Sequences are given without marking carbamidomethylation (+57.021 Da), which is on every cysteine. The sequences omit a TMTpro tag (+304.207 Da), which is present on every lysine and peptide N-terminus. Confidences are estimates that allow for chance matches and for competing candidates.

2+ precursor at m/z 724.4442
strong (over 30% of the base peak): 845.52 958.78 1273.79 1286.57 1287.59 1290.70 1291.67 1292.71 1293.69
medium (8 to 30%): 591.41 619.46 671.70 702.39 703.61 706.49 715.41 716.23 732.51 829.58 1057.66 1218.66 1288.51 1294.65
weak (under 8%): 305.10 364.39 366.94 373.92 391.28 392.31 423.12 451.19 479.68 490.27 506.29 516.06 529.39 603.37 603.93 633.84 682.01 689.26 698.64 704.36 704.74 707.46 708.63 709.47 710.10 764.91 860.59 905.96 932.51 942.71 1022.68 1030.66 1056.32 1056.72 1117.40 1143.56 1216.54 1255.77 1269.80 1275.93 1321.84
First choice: SNLLLLVTDR, 99%
Mods: only the fixed ones
Molecular formula: C58[13C]7H115N15[15N]2O19
Calculated mass: 1446.8731 Da
Precursor mass error: +0.5 ppm
Backbone bonds with an ion: 8 of 9
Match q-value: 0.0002
Source protein: Voltage-dependent calcium channel subunit alpha-2/delta-4 (Cacna2d4, Q5RJF7)
Observed mass: 1446.874 Da
Order taken from the database: T8-D9
Fragment annotation:
a1	364.39
y3	391.28
b1	392.31
y4	490.27
b2	506.29
a3	591.41
y5	603.37
b3	619.46
b4	732.51
y7	829.58
b5	845.52
y8	942.71
b6	958.78
y9	1056.72
b7	1057.66
b9-H2O	1255.77
b9	1273.79

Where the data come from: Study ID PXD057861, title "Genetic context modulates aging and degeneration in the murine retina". The sample material stems from Mus musculus. Proteolytic enzyme: trypsin. Run on Orbitrap Eclipse, fragmented with CID. Fragment m/z values are accurate only to about 0.5.